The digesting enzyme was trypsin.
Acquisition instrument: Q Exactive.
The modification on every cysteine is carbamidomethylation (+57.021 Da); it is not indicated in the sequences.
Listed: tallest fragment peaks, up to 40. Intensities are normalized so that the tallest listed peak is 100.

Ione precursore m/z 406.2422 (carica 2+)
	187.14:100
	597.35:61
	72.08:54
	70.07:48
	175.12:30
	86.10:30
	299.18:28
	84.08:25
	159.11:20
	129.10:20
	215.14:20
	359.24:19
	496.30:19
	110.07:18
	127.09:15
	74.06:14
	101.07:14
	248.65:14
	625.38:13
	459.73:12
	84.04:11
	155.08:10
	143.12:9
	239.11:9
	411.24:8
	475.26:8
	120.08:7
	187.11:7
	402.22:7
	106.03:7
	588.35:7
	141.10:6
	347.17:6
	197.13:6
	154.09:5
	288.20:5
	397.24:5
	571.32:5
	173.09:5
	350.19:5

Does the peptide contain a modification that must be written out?
Modifications to report: none.

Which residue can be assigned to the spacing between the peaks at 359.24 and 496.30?
Spacing 137.06 -> histidine (H), residue mass 137.06.

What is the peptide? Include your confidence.
TITHALR
Assignment confidence: 99%

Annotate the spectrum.
74.06 [a1], 86.10 [imm L/I], 110.07 [imm H], 175.12 [y1], 187.14 [a2], 197.13 [b2-H2O], 215.14 [b2], 239.11 [int TH], 248.65 [y4 2+], 299.18 [y5 2+], 359.24 [y3], 397.24 [parent-H2O 2+], 496.30 [y4], 597.35 [y5]

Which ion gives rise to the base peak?
m/z 187.14, ion a2, the first 2 residues (TI), charge 1+, minus CO.

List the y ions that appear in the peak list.
y1, y3, y4 and y5.